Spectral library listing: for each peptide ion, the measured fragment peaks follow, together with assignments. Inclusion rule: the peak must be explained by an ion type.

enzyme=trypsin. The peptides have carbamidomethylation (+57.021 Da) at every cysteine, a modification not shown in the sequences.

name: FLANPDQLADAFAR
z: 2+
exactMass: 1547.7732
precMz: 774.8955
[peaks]
1103.545 : 1.000 y10; 233.165 : 0.793 a2; 261.159 : 0.682 b2; 120.081 : 0.602 imm(F); 464.261 : 0.406 y4; 650.326 : 0.354 y6; 891.472 : 0.279 y8; 763.409 : 0.217 y7
1288.630 : 0.215 y12; 552.274 : 0.207 y10²⁺; 175.119 : 0.196 y1; 332.195 : 0.179 b3; 341.144 : 0.166 int PDQ; 1006.495 : 0.160 y9; 579.286 : 0.146 y5; 1217.580 : 0.138 y11
186.087 : 0.104 int AN; 874.441 : 0.099 y8-NH3; 158.092 : 0.079 y1-NH3; 446.241 : 0.077 b4; 244.092 : 0.055 int DQ; 213.087 : 0.054 int PD; 185.128 : 0.054 int LA; 299.172 : 0.051 int LAN
769.359 : 0.051 b7-NH3; 157.134 : 0.050 int LA-CO; 101.070 : 0.047 imm(Q); 212.103 : 0.045 int NP; 418.246 : 0.042 a4; 393.224 : 0.042 y3; 216.098 : 0.038 int DQ-CO
//
Confidence in the match: 99%